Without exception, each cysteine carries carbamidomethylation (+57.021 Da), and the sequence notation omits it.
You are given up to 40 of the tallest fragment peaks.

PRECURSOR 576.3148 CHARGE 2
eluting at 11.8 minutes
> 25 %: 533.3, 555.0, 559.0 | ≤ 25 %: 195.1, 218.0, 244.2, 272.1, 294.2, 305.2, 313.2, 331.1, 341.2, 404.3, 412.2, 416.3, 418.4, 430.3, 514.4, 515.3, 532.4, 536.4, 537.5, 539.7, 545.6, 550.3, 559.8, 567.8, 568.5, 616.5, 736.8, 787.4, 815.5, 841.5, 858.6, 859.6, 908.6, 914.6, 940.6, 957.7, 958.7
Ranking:
* GHVAK[Carbamyl]AETAPK: 90%
Precursor mass error: +4.8 ppm
Matched intensity: 23%
Bonds covered: 7 of 10
From protein: Large ribosomal subunit protein uL3 (rplC, P42920)
Residues: 67-77
Species: Bacillus subtilis
Order not shown by the fragments: G1-H2, T8-A9, P10-K11
Interpreted peaks:
| m/z | ion |
|---|---|
| 244.2 | y2 |
| 416.3 | y4 |
| 545.6 | y5 |
| 616.5 | y6 |
| 787.4 | y7 |
| 858.6 | y8 |
| 957.7 | y9 |
| 195.1 | b2 |
| 294.2 | b3 |
| 536.4 | b5 |
| 908.6 | b9 |
| 841.5 | y8-NH3 |
| 940.6 | y9-NH3 |
| 567.8 | p-H2O²⁺ |
| 859.6 | y8 13C |
| 958.7 | y9 13C |

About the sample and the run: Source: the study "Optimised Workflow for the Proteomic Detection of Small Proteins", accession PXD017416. The sample comes from Bacillus subtilis subsp. subtilis str. 168. Sample details: strain: 168 trp+; material: cells; extract: Lys-C digest; method: LTQ Orbitrap Elite, CID. Fragmentation type: CID. Fragments were measured at unit resolution, so match them within 0.5 m/z.